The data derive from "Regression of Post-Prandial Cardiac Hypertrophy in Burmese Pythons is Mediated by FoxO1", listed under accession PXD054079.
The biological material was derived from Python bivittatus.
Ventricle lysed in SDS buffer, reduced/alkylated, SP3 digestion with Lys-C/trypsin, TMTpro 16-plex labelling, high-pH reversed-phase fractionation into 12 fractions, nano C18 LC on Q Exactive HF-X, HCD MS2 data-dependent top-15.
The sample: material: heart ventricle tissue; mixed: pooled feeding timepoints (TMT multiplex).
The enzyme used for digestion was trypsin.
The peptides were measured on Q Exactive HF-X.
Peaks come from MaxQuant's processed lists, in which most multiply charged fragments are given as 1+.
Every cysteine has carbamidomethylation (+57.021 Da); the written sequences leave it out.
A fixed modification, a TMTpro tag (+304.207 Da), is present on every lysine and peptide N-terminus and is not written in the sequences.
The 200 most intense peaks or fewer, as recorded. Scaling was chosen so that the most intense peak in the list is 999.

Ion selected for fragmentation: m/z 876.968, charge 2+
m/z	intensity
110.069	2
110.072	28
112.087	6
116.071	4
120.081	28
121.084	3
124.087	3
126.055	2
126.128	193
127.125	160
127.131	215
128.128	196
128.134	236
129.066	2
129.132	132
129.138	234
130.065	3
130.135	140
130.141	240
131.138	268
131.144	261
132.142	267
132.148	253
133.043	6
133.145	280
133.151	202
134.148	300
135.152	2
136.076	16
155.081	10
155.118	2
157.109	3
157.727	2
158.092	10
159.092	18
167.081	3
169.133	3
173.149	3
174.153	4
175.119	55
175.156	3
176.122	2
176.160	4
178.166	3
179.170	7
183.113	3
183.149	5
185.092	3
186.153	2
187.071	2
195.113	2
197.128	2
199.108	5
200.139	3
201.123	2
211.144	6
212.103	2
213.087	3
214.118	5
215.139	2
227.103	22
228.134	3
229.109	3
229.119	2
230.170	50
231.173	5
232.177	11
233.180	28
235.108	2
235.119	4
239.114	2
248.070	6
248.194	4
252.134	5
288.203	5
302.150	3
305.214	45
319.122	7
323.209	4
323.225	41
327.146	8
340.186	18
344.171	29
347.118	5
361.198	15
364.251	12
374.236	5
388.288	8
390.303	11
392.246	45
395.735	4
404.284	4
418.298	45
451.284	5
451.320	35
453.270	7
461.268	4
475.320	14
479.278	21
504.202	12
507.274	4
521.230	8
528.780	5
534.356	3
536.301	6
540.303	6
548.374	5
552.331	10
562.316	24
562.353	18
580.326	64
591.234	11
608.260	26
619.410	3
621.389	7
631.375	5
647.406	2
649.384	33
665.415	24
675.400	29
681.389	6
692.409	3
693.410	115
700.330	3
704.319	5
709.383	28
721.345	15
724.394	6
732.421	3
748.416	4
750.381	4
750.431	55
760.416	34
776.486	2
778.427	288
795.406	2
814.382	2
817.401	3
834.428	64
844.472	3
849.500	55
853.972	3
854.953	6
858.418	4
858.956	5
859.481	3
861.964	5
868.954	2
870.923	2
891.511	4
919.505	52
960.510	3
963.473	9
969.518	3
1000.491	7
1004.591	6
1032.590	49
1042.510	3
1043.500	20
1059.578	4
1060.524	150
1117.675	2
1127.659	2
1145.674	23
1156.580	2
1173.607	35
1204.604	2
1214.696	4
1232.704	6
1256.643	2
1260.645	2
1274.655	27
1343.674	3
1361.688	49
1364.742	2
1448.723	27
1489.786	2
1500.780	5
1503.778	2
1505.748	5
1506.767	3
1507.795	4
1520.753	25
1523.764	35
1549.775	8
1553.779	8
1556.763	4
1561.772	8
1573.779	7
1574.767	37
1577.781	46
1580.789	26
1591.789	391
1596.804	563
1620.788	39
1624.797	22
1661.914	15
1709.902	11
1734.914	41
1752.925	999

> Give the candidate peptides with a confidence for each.
SSTLPELLSCWR
Match confidence: near certain

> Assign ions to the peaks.
Imm-R-NH3 at 112.087, reporter at 126.128, reporter at 127.125, reporter at 127.131, reporter at 128.128, reporter at 128.134, reporter at 129.132, reporter at 129.138, reporter at 130.135, reporter at 130.141, reporter at 131.138, reporter at 131.144, reporter at 132.142, reporter at 132.148, Imm-C(cam) at 133.043, reporter at 133.145, reporter at 133.151, reporter at 134.148, reporter at 135.152, y1-H2O at 157.109, y1-NH3 at 158.092, Imm-W at 159.092, y1 at 175.119, y1+i at 176.122, whole tag at 305.214, internal LPE at 340.186, y2-NH3 at 344.171, y2 at 361.198, a1 at 364.251, b1 at 392.246, a2 at 451.284, internal LPEL at 453.270, b2-H2O at 461.268, b2 at 479.278, y3-NH3 at 504.202, y3 at 521.230, internal PELLS at 540.303, a3 at 552.331, b3-H2O at 562.316, b3 at 580.326, y4-NH3 at 591.234, y4 at 608.260, a4 at 665.415, b4-H2O at 675.400, b4 at 693.410, internal PELLSC at 700.330, y5-NH3 at 704.319, y5 at 721.345, y6-NH3 at 817.401, y6 at 834.428, a6 at 891.511, b6 at 919.505, y7 at 963.473, a7 at 1004.591, b7 at 1032.590, y8-H2O at 1042.510, y8-NH3 at 1043.500, y8 at 1060.524, a8 at 1117.675, b8-H2O at 1127.659, b8 at 1145.674, y9-NH3 at 1156.580, y9 at 1173.607, b9-H2O at 1214.696, b9 at 1232.704, y10-H2O at 1256.643, y10 at 1274.655, y11-H2O at 1343.674, y11 at 1361.688, prec at 1752.925

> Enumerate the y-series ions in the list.
y1, y2, y3, y4, y5, y6, y7, y8, y9, y10 and y11.

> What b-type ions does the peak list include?
b1, b2, b3, b4, b6, b7, b8 and b9.

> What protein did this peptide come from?
Isoamyl acetate-hydrolyzing esterase 1 homolog (IAH1, A0A9F2R996), residues 221 to 232.

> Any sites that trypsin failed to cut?
None present.